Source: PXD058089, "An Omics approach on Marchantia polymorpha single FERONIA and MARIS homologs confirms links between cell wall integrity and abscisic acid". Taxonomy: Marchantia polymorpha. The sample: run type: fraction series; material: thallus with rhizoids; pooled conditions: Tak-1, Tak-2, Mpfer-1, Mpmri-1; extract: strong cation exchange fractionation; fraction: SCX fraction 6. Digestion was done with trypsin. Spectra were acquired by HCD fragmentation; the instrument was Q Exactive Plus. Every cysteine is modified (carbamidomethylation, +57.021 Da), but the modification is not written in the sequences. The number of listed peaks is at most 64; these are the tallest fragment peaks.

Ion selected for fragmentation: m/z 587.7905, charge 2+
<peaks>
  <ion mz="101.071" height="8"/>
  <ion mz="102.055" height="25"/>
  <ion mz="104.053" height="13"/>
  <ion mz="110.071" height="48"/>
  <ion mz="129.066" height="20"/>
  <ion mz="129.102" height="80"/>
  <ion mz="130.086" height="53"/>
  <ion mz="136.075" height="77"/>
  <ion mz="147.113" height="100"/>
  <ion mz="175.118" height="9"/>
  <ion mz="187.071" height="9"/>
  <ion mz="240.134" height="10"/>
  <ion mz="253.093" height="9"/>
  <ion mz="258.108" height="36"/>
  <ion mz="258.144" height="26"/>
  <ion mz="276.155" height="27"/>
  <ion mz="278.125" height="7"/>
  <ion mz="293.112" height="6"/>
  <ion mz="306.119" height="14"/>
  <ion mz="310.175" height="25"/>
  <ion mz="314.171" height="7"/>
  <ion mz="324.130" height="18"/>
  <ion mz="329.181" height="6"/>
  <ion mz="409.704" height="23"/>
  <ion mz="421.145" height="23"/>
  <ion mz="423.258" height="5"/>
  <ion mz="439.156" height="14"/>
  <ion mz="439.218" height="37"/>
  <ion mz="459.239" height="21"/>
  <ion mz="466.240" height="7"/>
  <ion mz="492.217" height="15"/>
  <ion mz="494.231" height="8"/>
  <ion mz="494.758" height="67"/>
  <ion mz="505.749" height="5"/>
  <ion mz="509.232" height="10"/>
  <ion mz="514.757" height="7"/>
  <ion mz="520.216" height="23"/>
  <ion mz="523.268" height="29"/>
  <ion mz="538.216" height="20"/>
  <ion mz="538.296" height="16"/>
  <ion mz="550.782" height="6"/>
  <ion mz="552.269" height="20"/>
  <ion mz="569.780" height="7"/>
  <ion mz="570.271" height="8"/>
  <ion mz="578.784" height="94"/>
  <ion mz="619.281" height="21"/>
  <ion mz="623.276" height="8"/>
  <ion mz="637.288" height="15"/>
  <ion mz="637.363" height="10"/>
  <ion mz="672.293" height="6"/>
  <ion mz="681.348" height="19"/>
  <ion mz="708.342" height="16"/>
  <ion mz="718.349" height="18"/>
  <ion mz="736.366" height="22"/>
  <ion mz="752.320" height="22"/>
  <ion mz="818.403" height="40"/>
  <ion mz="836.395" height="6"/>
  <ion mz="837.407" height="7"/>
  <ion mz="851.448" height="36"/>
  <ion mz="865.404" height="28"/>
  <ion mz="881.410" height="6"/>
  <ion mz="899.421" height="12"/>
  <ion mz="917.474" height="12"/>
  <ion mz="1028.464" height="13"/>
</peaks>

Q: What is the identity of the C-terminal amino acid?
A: Lysine [K].

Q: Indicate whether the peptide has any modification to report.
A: No, none.

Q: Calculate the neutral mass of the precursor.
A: 1173.566 Da, the result of (m/z minus 1.00728) times 2.

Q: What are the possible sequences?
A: EGHDVVVYEK
Est. probability: 99%
Other possibilities: -

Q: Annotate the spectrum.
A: 147.113 = y1; 276.155 = y2; 439.218 = y3; 851.448 = y7; 494.758 = y8^2; 523.268 = y9^2; 187.071 = b2; 324.130 = b3; 439.156 = b4; 637.288 = b6; 736.366 = b7; 899.421 = b8; 1028.464 = b9; 129.102 = y1-H2O; 130.086 = y1-NH3; 258.144 = y2-H2O; 310.175 = y5-H2O^2; 514.757 = y9-NH3^2; 306.119 = b3-H2O; 421.145 = b4-H2O; 520.216 = b5-H2O; 619.281 = b6-H2O; 718.349 = b7-H2O; 881.410 = b8-H2O; 102.055 = a1; 578.784 = precursor-H2O^2; 253.093 = internal HD; 293.112 = internal YE; 314.171 = internal DVV; 110.071 = H immonium; 136.075 = Y immonium

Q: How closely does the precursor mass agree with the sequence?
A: Calc. m/z 587.7906, error -0.1 ppm.

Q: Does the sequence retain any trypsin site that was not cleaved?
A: No.

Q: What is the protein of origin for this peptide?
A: Flavin-containing monooxygenase (Mp_1g26010, A0AAF6AUD6), residues 115 to 124 (other genes whose proteins hold it: 2).

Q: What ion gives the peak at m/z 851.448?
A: m/z 851.448 = y7; the last 7 residues (DVVVYEK), charge 1+.